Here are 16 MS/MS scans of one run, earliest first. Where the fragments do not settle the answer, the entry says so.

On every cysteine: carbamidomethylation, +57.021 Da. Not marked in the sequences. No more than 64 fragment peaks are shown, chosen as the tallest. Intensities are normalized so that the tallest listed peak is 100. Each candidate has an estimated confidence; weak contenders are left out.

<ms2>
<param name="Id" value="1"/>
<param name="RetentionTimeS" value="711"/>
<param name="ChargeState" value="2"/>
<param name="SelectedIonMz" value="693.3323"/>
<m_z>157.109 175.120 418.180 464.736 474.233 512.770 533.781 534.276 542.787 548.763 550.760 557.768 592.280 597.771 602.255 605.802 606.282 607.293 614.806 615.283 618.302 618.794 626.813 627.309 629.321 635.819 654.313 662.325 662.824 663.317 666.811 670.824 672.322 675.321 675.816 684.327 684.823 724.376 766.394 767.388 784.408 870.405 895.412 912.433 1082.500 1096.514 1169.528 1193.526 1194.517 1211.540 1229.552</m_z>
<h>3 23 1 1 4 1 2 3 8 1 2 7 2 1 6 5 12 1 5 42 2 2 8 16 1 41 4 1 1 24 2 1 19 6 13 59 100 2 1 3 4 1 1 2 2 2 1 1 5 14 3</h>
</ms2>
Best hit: DGESGRPGRP[+15.9949]GER (75%)
Measured neutral mass: 1384.650 Da
Labelled peaks:
m/z 157.11: y1-H2O
m/z 175.12: y1
m/z 474.23: y4
m/z 533.78: y10-H2O^2+
m/z 534.28: y10-NH3^2+
m/z 542.79: y10^2+
m/z 602.26: b6
m/z 606.28: b12^2+
m/z 626.81: y12-H2O^2+
m/z 627.31: y12-NH3^2+
m/z 635.82: y12^2+
m/z 684.33: precursor-H2O^2+
m/z 684.82: precursor-NH3^2+
m/z 766.39: y7-H2O
m/z 767.39: y7-NH3
m/z 784.41: y7
m/z 895.41: b9-NH3
m/z 912.43: b9
m/z 1082.50: b11
m/z 1193.53: b12-H2O
m/z 1194.52: b12-NH3
m/z 1211.54: b12

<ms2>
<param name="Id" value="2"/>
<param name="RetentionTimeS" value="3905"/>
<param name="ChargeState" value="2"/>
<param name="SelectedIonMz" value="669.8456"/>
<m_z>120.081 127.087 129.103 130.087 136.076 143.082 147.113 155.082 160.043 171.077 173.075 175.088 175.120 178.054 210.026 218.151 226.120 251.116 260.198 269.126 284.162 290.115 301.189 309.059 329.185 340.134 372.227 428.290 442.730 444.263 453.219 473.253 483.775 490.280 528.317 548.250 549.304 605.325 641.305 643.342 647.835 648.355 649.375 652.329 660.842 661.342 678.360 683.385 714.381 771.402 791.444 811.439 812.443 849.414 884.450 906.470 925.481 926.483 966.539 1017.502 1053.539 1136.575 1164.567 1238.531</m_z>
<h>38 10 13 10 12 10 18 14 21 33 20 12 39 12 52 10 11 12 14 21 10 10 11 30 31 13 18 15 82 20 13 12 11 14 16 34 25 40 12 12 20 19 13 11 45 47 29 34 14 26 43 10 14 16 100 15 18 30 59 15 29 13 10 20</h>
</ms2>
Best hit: ERFN[+0.9840]ISTPAFR (99%)
Calculated mass: 1337.6728 Da; Bonds covered: 8 of 10; Protein's organism: Homo sapiens; Measured neutral mass: 1337.677 Da
Labelled peaks:
m/z 120.08: immonium F
m/z 175.12: y1
m/z 269.13: b2-NH3
m/z 473.25: y4-NH3
m/z 490.28: y4
m/z 548.25: b4
m/z 605.33: y10^2+
m/z 660.84: precursor-H2O^2+
m/z 661.34: precursor-H2O^2+ 13C
m/z 678.36: y6
m/z 791.44: y7
m/z 849.41: b7
m/z 906.47: y8
m/z 1017.50: b9
m/z 1053.54: y9
m/z 1136.58: a10
m/z 1164.57: b10

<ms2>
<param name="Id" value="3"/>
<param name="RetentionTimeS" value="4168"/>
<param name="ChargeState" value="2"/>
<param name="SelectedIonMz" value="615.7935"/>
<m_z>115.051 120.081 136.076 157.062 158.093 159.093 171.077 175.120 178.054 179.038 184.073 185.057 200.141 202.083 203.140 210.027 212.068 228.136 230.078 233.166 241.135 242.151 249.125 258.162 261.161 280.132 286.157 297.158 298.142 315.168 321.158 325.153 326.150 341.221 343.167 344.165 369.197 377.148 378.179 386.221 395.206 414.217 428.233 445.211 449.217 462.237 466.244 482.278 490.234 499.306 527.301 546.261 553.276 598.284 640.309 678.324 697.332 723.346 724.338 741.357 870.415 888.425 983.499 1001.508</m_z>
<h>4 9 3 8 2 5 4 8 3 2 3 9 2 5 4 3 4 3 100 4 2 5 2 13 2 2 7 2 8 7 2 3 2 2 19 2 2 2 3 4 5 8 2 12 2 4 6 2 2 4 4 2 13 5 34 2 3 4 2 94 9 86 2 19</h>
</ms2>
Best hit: NN[+0.9840]LFTSSAGYR (60%) / N[+0.9840]NLFTSSAGYR (40%)
Protein's organism: Homo sapiens; Measured neutral mass: 1229.572 Da
Labelled peaks, assuming the first:
m/z 120.08: immonium F
m/z 136.08: immonium Y
m/z 158.09: y1-NH3
m/z 175.12: y1
m/z 202.08: a2
m/z 212.07: b2-H2O
m/z 230.08: b2
m/z 233.17: int. LF-CO
m/z 249.13: int. FT
m/z 261.16: int. LF
m/z 315.17: a3
m/z 321.16: y2-NH3
m/z 325.15: b3-H2O
m/z 343.17: b3
m/z 378.18: y3-NH3
m/z 395.21: y3
m/z 449.22: y4-NH3
m/z 462.24: a4
m/z 466.24: y4
m/z 490.23: b4
m/z 553.28: y5
m/z 640.31: y6
m/z 723.35: y7-H2O
m/z 741.36: y7
m/z 870.42: y8-H2O
m/z 888.43: y8
m/z 983.50: y9-H2O
m/z 1001.51: y9

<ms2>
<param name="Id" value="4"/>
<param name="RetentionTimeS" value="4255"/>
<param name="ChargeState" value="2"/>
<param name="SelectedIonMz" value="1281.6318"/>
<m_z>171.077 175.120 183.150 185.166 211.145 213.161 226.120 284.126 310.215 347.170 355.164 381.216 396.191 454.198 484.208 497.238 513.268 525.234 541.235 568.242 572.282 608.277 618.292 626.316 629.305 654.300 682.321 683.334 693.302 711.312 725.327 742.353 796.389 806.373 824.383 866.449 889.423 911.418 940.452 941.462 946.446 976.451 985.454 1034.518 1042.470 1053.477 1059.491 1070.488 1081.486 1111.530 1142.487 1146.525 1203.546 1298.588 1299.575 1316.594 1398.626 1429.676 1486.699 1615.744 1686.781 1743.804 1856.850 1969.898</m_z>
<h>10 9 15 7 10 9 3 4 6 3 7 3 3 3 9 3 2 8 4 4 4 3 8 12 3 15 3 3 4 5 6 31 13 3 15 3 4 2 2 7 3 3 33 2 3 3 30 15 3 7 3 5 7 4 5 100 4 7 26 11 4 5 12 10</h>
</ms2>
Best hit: IVPLP[+15.9949]GP[+15.9949]P[+15.9949]GAEGLP[+15.9949]GSP[+15.9949]GFP[+15.9949]GPQGDR (75%)
Measured neutral mass: 2561.249 Da
Labelled peaks:
m/z 171.08: int. P[+15.9949]G
m/z 175.12: y1
m/z 183.15: int. PL-CO
m/z 185.17: a2
m/z 211.15: int. PL
m/z 213.16: b2
m/z 226.12: int. PQ
m/z 284.13: int. P[+15.9949]GP[+15.9949]
m/z 310.22: b3
m/z 347.17: y3
m/z 355.16: int. P[+15.9949]P[+15.9949]GA
m/z 381.22: int. PLP[+15.9949]G
m/z 396.19: int. P[+15.9949]GPQ
m/z 454.20: int. P[+15.9949]GP[+15.9949]P[+15.9949]G
m/z 484.21: int. P[+15.9949]P[+15.9949]GAE
m/z 525.23: int. P[+15.9949]GP[+15.9949]P[+15.9949]GA
m/z 568.24: int. P[+15.9949]GPQGD
m/z 572.28: y5
m/z 629.31: y6
m/z 725.33: y7-NH3
m/z 742.35: y7
m/z 889.42: y8
m/z 946.45: y9
m/z 976.45: y20-H2O^2+
m/z 985.45: y20^2+
m/z 1042.47: y10-NH3
m/z 1059.49: y10
m/z 1070.49: y22^2+
m/z 1146.53: y11
m/z 1203.55: y12
m/z 1298.59: y13-H2O
m/z 1299.58: y13-NH3
m/z 1316.59: y13
m/z 1429.68: y14
m/z 1486.70: y15
m/z 1615.74: y16
m/z 1686.78: y17
m/z 1743.80: y18
m/z 1856.85: y19
m/z 1969.90: y20

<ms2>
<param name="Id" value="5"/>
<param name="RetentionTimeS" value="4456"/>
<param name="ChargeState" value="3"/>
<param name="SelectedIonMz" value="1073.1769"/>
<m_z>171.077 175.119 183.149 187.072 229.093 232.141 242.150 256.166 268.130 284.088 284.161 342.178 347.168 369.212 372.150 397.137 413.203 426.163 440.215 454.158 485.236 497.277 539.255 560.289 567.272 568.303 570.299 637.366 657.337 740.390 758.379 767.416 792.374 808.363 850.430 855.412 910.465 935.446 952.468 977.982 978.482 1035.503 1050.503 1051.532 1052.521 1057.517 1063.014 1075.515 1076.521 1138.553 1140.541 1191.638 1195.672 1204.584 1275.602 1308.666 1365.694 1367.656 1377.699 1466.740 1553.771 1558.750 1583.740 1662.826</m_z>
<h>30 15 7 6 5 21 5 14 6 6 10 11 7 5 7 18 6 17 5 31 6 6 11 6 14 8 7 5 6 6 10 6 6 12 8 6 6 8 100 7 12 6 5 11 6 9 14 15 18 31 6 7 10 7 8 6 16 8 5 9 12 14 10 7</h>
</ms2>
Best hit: EGPVGVPGDPGEAGPIGPKGYRGDEGPPGSEGAR at M+2 (60%)
Measured neutral mass: 3216.509 Da (M+2 peak)
Labelled peaks:
m/z 175.12: y1
m/z 187.07: b2
m/z 440.22: b5
m/z 1204.58: y25^2+

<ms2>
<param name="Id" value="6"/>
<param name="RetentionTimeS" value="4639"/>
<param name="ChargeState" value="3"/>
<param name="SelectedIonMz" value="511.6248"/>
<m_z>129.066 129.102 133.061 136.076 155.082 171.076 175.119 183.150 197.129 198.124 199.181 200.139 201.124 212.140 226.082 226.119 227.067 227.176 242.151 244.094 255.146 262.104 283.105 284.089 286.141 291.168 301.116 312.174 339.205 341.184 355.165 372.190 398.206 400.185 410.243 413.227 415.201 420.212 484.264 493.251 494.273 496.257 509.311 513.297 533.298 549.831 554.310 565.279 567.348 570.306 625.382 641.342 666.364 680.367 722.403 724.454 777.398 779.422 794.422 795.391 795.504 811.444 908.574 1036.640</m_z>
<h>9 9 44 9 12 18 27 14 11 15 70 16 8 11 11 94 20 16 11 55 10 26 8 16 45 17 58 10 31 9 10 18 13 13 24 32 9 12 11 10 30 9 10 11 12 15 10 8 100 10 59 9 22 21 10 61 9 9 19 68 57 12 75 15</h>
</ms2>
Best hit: N[+0.9840]QGVPQIAVLVTHR (85%) / NQ[+0.9840]GVPQIAVLVTHR (15%)
Calculated mass: 1531.8471 Da; Bonds covered: 10 of 13; Protein's organism: Homo sapiens; Measured neutral mass: 1531.853 Da
Labelled peaks, assuming the first:
m/z 175.12: y1
m/z 226.08: b2-H2O
m/z 227.07: b2-NH3
m/z 244.09: b2
m/z 283.11: b3-H2O
m/z 284.09: b3-NH3
m/z 301.12: b3
m/z 312.17: y2
m/z 339.21: int. PQI
m/z 372.19: a4
m/z 400.19: b4
m/z 410.24: int. PQIA
m/z 413.23: y3
m/z 509.31: int. PQIAV
m/z 567.35: y10^2+
m/z 625.38: y5
m/z 724.45: y6
m/z 908.57: y8
m/z 1036.64: y9

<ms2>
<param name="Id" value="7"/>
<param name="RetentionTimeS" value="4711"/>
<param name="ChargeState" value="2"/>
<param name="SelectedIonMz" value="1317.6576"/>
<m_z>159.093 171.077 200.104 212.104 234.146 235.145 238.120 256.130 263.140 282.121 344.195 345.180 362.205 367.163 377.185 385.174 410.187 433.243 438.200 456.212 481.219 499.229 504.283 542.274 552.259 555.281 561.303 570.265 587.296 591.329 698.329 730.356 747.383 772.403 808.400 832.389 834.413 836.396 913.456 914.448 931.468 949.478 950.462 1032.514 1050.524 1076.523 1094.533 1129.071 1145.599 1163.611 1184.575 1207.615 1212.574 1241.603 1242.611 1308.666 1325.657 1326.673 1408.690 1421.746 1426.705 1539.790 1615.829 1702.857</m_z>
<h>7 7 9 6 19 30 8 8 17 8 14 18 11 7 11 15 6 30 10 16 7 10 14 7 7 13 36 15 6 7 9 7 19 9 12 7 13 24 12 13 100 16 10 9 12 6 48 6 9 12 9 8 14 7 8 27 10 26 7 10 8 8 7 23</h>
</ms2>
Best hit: YVNPGTEAVSGHITIYPSWGAAQSK at M+1 (99%)
Calculated mass: 2632.2922 Da; Bonds covered: 16 of 24; Protein's organism: Homo sapiens; Measured neutral mass: 2633.301 Da (M+1 peak)
Labelled peaks:
m/z 159.09: immonium W
m/z 200.10: int. AQ
m/z 212.10: int. NP
m/z 234.15: y2
m/z 235.15: a2
m/z 238.12: int. PGT-H2O
m/z 256.13: int. PGT
m/z 263.14: b2
m/z 282.12: int. SGH
m/z 344.20: y3-H2O
m/z 345.18: y3-NH3
m/z 362.21: y3
m/z 377.19: b3
m/z 385.17: int. PGTE
m/z 433.24: y4
m/z 456.21: int. PGTEA
m/z 499.23: int. PSWGA
m/z 504.28: y5
m/z 555.28: int. PGTEAV
m/z 561.30: y6
m/z 730.36: y7-NH3
m/z 747.38: y7
m/z 832.39: b8
m/z 834.41: y8
m/z 913.46: b9-H2O
m/z 914.45: y9-NH3
m/z 1076.52: y10-H2O
m/z 1094.53: y10
m/z 1129.07: y22^2+
m/z 1184.58: a12
m/z 1207.62: y11
m/z 1212.57: b12
m/z 1308.67: y12
m/z 1325.66: b13
m/z 1408.69: b14-H2O
m/z 1421.75: y13
m/z 1426.71: b14
m/z 1539.79: b15
m/z 1615.83: y15
m/z 1702.86: b16

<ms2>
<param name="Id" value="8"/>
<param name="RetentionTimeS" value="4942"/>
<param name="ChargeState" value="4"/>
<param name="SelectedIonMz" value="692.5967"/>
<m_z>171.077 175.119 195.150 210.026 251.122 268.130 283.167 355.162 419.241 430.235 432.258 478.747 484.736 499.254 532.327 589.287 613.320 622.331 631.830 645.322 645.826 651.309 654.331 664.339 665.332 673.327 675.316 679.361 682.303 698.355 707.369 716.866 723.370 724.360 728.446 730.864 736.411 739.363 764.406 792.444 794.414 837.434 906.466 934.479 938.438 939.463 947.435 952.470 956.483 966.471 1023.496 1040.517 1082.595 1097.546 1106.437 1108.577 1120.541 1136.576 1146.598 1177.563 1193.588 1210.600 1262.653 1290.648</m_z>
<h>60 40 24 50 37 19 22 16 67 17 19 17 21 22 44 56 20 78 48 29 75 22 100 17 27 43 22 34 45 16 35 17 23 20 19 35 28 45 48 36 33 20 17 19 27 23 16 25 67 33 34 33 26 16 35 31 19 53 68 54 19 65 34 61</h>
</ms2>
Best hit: no peptide assigned
Measured neutral mass: 2766.358 Da

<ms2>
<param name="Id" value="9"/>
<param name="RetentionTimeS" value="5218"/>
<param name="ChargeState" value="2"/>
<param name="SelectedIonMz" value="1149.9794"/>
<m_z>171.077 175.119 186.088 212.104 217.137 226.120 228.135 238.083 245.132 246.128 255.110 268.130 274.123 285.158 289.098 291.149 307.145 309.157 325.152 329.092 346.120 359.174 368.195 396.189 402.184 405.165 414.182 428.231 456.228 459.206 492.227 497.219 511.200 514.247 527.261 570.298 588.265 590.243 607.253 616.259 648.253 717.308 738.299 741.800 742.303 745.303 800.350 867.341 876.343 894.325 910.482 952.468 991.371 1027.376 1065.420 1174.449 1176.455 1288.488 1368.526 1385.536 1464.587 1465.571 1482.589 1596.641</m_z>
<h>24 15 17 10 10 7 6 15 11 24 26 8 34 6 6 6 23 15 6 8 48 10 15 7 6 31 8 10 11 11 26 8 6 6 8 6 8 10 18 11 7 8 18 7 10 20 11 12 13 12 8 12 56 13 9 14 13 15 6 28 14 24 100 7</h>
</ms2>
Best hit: GQCLMLNPPNFCEMDGQCK (99%)
Calculated mass: 2297.9360 Da; Bonds covered: 15 of 18; Protein's organism: Homo sapiens; Measured neutral mass: 2297.944 Da
Labelled peaks:
m/z 186.09: b2
m/z 212.10: int. NP
m/z 217.14: int. LM-CO
m/z 228.14: int. LN
m/z 245.13: int. LM
m/z 246.13: int. CL-CO
m/z 274.12: int. CL
m/z 289.10: int. QC
m/z 307.15: y2
m/z 309.16: int. NPP
m/z 329.09: b3-NH3
m/z 346.12: b3
m/z 359.17: int. MLN
m/z 402.18: int. QCL
m/z 405.17: int. CLM
m/z 456.23: int. MLNP
m/z 459.21: b4
m/z 492.23: y4
m/z 590.24: b5
m/z 607.25: y5
m/z 616.26: int. PPNFC
m/z 648.25: int. PNFCE
m/z 738.30: y6
m/z 741.80: y12^2+
m/z 742.30: y12^2+ 13C
m/z 745.30: int. PPNFCE
m/z 800.35: b7-NH3
m/z 867.34: y7
m/z 1027.38: y8
m/z 1174.45: y9
m/z 1288.49: y10
m/z 1368.53: y11-NH3
m/z 1385.54: y11
m/z 1464.59: y12-H2O
m/z 1465.57: y12-NH3
m/z 1482.59: y12
m/z 1596.64: y13

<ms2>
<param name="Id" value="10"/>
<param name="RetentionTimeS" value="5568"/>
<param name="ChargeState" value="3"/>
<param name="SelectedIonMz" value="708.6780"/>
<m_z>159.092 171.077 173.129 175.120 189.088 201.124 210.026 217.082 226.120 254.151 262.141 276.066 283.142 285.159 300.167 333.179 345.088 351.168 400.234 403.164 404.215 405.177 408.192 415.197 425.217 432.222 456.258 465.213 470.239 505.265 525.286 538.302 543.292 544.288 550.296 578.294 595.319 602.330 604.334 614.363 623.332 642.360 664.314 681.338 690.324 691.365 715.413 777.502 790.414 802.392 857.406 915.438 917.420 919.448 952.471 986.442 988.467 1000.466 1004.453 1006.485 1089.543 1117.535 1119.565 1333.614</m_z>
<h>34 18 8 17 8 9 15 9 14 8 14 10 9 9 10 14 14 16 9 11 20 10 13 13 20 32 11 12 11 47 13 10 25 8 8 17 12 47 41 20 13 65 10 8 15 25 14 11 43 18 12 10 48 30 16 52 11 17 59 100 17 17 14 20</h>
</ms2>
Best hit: RGELSVCDSISEWVTAADK at M+1 (99%)
Calculated mass: 2122.0001 Da; Bonds covered: 13 of 18; Protein's organism: Homo sapiens; Measured neutral mass: 2123.012 Da (M+1 peak)
Labelled peaks:
m/z 159.09: immonium W
m/z 173.13: int. LS-CO
m/z 189.09: int. SE-CO
m/z 201.12: int. LS
m/z 217.08: int. SE
m/z 262.14: y2
m/z 276.07: int. CD
m/z 333.18: y3
m/z 403.16: int. SEW
m/z 404.22: y4
m/z 415.20: int. EWV
m/z 456.26: b4
m/z 505.27: y5
m/z 525.29: b5-H2O
m/z 543.29: b5
m/z 604.33: y6
m/z 614.36: a6
m/z 642.36: b6
m/z 790.41: y7
m/z 802.39: b7
m/z 917.42: b8
m/z 986.44: b9-H2O
m/z 1004.45: b9
m/z 1006.49: y9
m/z 1089.54: a10
m/z 1117.54: b10
m/z 1119.57: y10
m/z 1333.61: b12

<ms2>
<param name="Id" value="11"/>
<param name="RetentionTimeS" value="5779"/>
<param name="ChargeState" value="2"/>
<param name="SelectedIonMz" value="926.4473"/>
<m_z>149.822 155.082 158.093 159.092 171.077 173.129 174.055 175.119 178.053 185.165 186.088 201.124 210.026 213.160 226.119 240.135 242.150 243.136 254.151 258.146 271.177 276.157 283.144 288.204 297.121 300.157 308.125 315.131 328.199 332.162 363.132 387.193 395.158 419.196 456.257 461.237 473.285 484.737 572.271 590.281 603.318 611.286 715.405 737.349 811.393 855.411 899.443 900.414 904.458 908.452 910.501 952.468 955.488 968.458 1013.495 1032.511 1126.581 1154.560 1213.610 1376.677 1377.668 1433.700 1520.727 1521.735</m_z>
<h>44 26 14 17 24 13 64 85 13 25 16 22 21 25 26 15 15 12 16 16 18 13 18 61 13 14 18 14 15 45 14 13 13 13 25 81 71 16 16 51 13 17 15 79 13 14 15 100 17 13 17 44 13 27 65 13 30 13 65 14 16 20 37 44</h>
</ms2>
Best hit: LW[+31.9898]SGYSLLYFEGQEK (90%)
Calculated mass: 1850.8727 Da; Bonds covered: 11 of 14; Protein's organism: Homo sapiens; Measured neutral mass: 1850.880 Da
Labelled peaks:
m/z 158.09: int. GQ-CO
m/z 159.09: immonium W
m/z 173.13: int. SL-CO
m/z 186.09: int. GQ
m/z 201.12: int. SL
m/z 258.15: y2-H2O
m/z 276.16: y2
m/z 297.12: int. EGQ-H2O
m/z 308.13: int. SGY
m/z 315.13: int. EGQ
m/z 332.16: b2
m/z 363.13: int. W[+31.9898]SG
m/z 387.19: y3-NH3
m/z 395.16: int. SGYS
m/z 419.20: b3
m/z 461.24: y4
m/z 572.27: y5-H2O
m/z 590.28: y5
m/z 737.35: y6
m/z 900.41: y7
m/z 1013.50: y8
m/z 1126.58: y9
m/z 1213.61: y10
m/z 1376.68: y11
m/z 1433.70: y12
m/z 1520.73: y13
m/z 1521.74: y13 13C

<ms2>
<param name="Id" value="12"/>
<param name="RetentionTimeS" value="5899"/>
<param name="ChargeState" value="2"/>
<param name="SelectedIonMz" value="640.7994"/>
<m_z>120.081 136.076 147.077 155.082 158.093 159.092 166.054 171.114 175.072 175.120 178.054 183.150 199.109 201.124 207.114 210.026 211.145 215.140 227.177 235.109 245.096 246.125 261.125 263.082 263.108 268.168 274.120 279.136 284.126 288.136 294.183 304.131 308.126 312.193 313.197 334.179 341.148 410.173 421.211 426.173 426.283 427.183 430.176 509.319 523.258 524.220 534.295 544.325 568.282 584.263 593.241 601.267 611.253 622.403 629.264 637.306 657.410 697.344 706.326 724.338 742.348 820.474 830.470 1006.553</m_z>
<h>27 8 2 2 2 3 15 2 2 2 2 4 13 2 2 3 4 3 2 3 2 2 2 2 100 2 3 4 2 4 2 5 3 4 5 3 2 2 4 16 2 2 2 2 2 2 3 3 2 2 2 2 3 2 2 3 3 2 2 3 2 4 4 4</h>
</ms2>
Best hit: SSFSGYLLYPM[+15.9949] (85%) / SSFSGYLLYP[+15.9949]M (10%)
Calculated mass: 1279.5795 Da; Bonds covered: 6 of 10; Protein's organism: Homo sapiens; Measured neutral mass: 1279.584 Da
Labelled peaks, assuming the first:
m/z 120.08: immonium F
m/z 136.08: immonium Y
m/z 147.08: a2
m/z 166.05: y1
m/z 175.07: b2
m/z 199.11: y2-CH4SO
m/z 207.11: int. SF-CO
m/z 227.18: int. LL
m/z 235.11: int. SF
m/z 245.10: y2-H2O
m/z 261.13: int. YP
m/z 263.11: y2
m/z 304.13: b3-H2O
m/z 308.13: int. SGY
m/z 334.18: int. GYL
m/z 421.21: int. SGYL
m/z 426.17: y3
m/z 601.27: a6
m/z 611.25: b6-H2O
m/z 629.26: b6
m/z 724.34: b7-H2O
m/z 742.35: b7

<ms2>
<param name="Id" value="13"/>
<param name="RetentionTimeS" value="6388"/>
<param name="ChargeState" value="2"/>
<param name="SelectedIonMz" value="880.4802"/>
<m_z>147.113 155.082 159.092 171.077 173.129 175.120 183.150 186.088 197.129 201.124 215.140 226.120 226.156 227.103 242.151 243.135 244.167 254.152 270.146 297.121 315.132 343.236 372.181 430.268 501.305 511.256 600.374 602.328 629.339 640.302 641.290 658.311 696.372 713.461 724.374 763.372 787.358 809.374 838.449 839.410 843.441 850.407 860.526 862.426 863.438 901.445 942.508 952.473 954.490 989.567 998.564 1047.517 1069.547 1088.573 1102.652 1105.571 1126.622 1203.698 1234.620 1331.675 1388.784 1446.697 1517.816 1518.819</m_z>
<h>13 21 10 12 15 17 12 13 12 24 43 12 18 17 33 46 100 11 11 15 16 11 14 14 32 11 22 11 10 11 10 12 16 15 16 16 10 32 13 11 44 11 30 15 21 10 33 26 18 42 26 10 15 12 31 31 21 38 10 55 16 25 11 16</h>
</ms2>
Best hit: LQ[+0.9840]EGQTLEFLVASVPK (98%)
Calculated mass: 1758.9404 Da; Bonds covered: 13 of 15; Protein's organism: Homo sapiens; Measured neutral mass: 1758.946 Da
Labelled peaks:
m/z 147.11: y1
m/z 215.14: a2
m/z 226.16: y2-H2O
m/z 243.14: b2
m/z 244.17: y2
m/z 297.12: int. EGQ-H2O
m/z 315.13: int. EGQ
m/z 343.24: y3
m/z 372.18: b3
m/z 430.27: y4
m/z 501.31: y5
m/z 600.37: y6
m/z 640.30: b6-H2O
m/z 658.31: b6
m/z 713.46: y7
m/z 860.53: y8
m/z 989.57: y9
m/z 1047.52: b9
m/z 1102.65: y10
m/z 1203.70: y11
m/z 1388.78: y13
m/z 1517.82: y14
m/z 1518.82: y14 13C

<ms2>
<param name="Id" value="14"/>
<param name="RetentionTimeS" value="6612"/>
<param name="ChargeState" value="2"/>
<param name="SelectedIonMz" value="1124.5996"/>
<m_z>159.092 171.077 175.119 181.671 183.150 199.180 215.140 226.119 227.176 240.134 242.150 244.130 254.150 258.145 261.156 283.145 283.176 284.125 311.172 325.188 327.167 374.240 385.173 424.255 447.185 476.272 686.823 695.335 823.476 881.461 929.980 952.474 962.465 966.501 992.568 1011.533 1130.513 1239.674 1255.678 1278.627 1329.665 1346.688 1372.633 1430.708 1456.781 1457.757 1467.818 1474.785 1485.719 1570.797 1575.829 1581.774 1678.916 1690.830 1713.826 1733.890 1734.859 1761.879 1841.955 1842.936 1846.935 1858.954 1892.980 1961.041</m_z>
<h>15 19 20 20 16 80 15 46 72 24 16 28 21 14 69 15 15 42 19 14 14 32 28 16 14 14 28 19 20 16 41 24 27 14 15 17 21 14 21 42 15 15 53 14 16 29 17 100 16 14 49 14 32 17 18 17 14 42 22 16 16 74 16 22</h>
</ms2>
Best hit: LLYPADTPVGNDQLLEILNK with a sodium ion in place of a proton (+21.982 Da) (unlocalised) (90%)
Protein's organism: Homo sapiens; Measured neutral mass: 2247.185 Da
Labelled peaks:
m/z 199.18: a2
m/z 227.18: b2
m/z 242.15: int. QL
m/z 244.13: y2-NH3
m/z 254.15: int. PVG
m/z 261.16: y2
m/z 284.13: int. PAD
m/z 374.24: y3
m/z 385.17: int. PADT
m/z 447.19: int. YPAD
m/z 881.46: y16^2+
m/z 929.98: y17^2+
m/z 992.57: y8
m/z 1456.78: y13-H2O
m/z 1457.76: y13-NH3
m/z 1474.79: y13
m/z 1575.83: y14
m/z 1761.88: b16
m/z 1858.95: y17

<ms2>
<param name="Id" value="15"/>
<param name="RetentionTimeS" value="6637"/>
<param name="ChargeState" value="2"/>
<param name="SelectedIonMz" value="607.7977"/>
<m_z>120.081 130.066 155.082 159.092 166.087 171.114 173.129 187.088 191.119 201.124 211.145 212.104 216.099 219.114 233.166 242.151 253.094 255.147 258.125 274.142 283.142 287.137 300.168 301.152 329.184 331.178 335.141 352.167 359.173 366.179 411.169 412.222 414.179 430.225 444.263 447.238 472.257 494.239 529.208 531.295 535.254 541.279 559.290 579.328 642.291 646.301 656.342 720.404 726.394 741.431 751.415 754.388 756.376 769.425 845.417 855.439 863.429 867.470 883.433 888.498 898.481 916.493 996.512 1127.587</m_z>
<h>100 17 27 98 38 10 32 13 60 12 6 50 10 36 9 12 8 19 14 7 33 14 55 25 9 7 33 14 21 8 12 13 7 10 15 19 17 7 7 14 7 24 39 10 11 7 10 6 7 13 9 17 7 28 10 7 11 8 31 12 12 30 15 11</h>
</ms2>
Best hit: SLQTFSQAWF (80%)
Measured neutral mass: 1213.581 Da
Labelled peaks:
m/z 120.08: immonium F
m/z 159.09: immonium W
m/z 166.09: y1
m/z 173.13: a2
m/z 201.12: b2
m/z 287.14: int. SQA
m/z 329.18: b3
m/z 352.17: y2
m/z 412.22: b4-H2O
m/z 559.29: b5-H2O
m/z 845.42: b8-H2O
m/z 863.43: b8

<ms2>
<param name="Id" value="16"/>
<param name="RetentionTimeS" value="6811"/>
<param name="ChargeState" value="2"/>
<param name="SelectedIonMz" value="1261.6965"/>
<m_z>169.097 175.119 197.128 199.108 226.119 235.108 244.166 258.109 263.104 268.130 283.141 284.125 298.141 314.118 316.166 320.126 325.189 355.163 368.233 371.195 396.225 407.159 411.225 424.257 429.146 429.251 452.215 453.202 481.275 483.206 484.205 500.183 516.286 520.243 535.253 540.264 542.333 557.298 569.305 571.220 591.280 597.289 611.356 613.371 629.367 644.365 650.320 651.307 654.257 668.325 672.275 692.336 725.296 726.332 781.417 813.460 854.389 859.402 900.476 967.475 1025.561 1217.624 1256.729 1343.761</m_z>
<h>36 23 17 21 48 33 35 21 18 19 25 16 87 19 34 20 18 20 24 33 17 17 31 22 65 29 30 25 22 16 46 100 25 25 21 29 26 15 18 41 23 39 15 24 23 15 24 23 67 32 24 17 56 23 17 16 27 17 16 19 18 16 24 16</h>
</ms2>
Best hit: ADPAELEQIVLSPAFILAAESLPK (90%)
Calculated mass: 2521.3680 Da; Bonds covered: 11 of 23; Protein's organism: Homo sapiens; Measured neutral mass: 2521.378 Da
Labelled peaks:
m/z 244.17: y2
m/z 284.13: b3
m/z 355.16: b4
m/z 484.21: b5
m/z 597.29: b6
m/z 644.37: y6
m/z 726.33: b7
m/z 854.39: b8
m/z 967.48: b9
m/z 1256.73: y12
m/z 1343.76: y13

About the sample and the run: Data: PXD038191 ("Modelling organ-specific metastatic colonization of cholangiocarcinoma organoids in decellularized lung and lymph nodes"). This sample is of Homo sapiens origin. The sample: material: decellularized lung tissue. Proteins were digested with trypsin. Instrument used: Orbitrap Fusion Lumos. Fragmentation used: HCD.